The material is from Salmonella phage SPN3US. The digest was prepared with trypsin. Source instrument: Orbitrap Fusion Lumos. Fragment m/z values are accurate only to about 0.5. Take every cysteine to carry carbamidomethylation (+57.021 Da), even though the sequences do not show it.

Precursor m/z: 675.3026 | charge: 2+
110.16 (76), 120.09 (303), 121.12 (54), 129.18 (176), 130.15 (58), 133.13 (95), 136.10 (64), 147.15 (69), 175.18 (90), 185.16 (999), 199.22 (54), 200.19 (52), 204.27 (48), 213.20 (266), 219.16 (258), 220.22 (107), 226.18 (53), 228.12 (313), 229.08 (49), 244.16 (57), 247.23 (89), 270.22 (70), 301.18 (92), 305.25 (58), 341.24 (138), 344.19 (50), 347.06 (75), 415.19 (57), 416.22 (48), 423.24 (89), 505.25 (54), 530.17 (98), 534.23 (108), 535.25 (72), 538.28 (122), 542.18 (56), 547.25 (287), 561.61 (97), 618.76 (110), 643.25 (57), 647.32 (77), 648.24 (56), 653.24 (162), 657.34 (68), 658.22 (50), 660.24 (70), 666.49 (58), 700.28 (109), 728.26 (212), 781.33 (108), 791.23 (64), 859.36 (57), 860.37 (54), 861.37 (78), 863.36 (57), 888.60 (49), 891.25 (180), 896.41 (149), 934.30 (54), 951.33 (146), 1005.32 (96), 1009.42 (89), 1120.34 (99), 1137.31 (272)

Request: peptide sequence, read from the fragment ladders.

At charge 2+, a precursor m/z of 675.3026 gives a neutral mass of 1348.591 Da.

Starting from water plus a proton (19.018), the y series reads from the C-terminus:
y1 133.13: +114.11 = N
y2 247.23: +114.10 = N
y4 547.25: +300.02 = a gap that could be H + Y, or N + W
y5 660.24: +112.99 = L/I
y6 791.23: +130.99 = M
y7 951.33: +160.10 = C(+57.02)
y? 1137.31: +185.98 = a gap that could be W, or A + D, or E + G, or S + V
The gap from the last y ion to the whole peptide (MH+) is 212.29, which corresponds to a gap that could be D + P, or L/I + V

b series, N-terminal end first, starting from the mass of a proton (1.007):
b2 213.20: +212.19 = a gap that could be D + P, or L/I + V
b3 270.22: +57.02 = G

The complement of y 951.33 lies 129.06 from b 270.22: E

From these steps alone: (212.19 Da)GECML(300.02 Da)NN. L = Leu or Ile.

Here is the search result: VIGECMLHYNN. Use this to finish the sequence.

VI accounts for the 212.19 gap (calc. 212.152).
HY accounts for the 300.02 gap (calc. 300.122).
The peptide's calculated mass is 1348.590 Da.

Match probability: 99%
Fragment annotation: 133.13 y(1); 247.23 y(2); 547.25 y(4); 660.24 y(5); 791.23 y(6); 951.33 y(7); 1137.31 y(9); 213.20 b(2); 270.22 b(3); 530.17 y(4)-NH3; 643.25 y(5)-NH3; 934.30 y(7)-NH3; 1120.34 y(9)-NH3; 185.16 a(2); 666.49 precursor-H2O 2+; 110.16 imm(H); 136.10 imm(Y)